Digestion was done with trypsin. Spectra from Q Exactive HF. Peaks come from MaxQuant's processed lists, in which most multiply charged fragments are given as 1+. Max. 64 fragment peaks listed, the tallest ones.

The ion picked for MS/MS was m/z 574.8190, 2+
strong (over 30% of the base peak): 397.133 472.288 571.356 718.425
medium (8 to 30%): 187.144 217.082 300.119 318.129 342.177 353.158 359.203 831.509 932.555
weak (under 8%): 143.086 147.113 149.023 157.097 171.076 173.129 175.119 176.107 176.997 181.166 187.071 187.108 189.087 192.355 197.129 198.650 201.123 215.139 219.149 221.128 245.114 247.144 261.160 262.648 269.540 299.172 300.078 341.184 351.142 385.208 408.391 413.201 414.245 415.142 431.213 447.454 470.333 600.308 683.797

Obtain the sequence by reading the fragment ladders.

The 2+ precursor ion, m/z 574.8190, has neutral mass 1147.623 Da.

For the y series, read from the C-terminus and start from water plus a proton (19.018):
y1 175.119: +156.101 = R
y3 359.203: +184.084 = a gap that fits P + S (order open)
y4 472.288: +113.085 = L/I
y5 571.356: +99.068 = V
y6 718.425: +147.069 = F
y7 831.509: +113.084 = L/I
y8 932.555: +101.046 = T
Remaining mass between the last y ion and MH+: 216.08 = a gap that fits C + L/I, or D + T, or E + S (order open)

b ions: N-terminus first, starting mass one proton (1.007):
b2 217.082: +216.075 = a gap that fits C + L/I, or D + T, or E + S (order open)
b3 318.129: +101.047 = T
b4 431.213: +113.084 = L/I

Partial sequence: [216.075 Da]TLFVL[184.084 Da]R. Mass does not tell L from I, so L stands for either.

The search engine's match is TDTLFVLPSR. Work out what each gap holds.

216.075 Da is TD, whose residues add up to 216.075.
184.084 Da is PS, whose residues add up to 184.085.
Its calculated mass is 1147.624 Da, and the precursor gives 1147.623.

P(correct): 99%
Annotation: 175.119 is y1 | 359.203 is y3 | 472.288 is y4 | 571.356 is y5 | 718.425 is y6 | 831.509 is y7 | 932.555 is y8 | 217.082 is b2 | 318.129 is b3 | 431.213 is b4 | 342.177 is y3-NH3 | 300.119 is b3-H2O | 413.201 is b4-H2O | 189.087 is a2 | 187.144 is internal-TL-CO | 197.129 is internal-TL-H2O | 215.139 is internal-TL | 219.149 is internal-FV-CO | 247.144 is internal-FV | 261.160 is internal-LF